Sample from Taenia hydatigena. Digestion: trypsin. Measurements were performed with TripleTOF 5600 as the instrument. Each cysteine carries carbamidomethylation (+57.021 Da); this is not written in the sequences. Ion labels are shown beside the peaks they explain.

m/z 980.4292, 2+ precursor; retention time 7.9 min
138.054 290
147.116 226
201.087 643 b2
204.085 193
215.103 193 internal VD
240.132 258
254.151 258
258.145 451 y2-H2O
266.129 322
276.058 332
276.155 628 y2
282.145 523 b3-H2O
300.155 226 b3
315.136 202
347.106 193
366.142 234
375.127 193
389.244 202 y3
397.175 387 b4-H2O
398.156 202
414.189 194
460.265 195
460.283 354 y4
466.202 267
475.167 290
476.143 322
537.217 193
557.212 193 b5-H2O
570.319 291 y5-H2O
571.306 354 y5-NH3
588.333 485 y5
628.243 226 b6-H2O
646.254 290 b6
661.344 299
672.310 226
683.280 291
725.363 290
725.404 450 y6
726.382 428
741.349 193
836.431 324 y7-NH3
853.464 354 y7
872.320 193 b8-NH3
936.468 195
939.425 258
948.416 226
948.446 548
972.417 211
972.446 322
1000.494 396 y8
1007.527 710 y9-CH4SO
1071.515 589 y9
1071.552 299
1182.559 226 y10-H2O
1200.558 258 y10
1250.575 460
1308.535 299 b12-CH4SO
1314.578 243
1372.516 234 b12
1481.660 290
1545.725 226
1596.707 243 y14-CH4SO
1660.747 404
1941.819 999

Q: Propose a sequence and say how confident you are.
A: EAVDCANEAM(ox)QHQAIEK (0.99)